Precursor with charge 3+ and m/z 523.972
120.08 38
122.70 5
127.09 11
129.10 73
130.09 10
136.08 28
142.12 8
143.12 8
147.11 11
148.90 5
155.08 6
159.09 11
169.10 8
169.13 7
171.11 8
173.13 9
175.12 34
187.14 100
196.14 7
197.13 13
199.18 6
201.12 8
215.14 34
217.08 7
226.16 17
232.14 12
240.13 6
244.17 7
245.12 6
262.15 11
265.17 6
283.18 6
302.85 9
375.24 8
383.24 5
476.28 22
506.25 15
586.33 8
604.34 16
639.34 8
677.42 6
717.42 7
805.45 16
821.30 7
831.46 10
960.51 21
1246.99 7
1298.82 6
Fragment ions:
ion	m/z
y1	175.12
y2	262.15
y3	375.24
y4	476.28
y5	604.34
y6	717.42
y7	831.46
y8	960.51
b2	215.14
y2-NH3	245.12
y5-H2O	586.33
b2-H2O	197.13
a2	187.14
internal GP-CO	127.09
internal LG-CO	143.12
internal GP	155.08
internal LG	171.11
internal IS-CO	173.13
internal IS	201.12
internal PK	226.16
internal GPK	283.18
First choice: TILGPKENIQTISR
Assignment confidence: 0.99
Mods: none
Elemental formula: C68H120N20O22
Calculated monoisotopic mass: 1568.8886 Da
Intensity explained: 52%
Precursor neutral mass: 1568.894 Da
Order not shown by the fragments: T1-I2, L3-K6

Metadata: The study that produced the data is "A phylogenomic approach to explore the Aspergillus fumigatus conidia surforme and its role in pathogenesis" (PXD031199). Conditions of this sample: material: conidial surface peptides (trypsin shaving); medium: potato dextrose agar. Proteolysis: trypsin. Measurements were performed with Q Exactive HF as the instrument.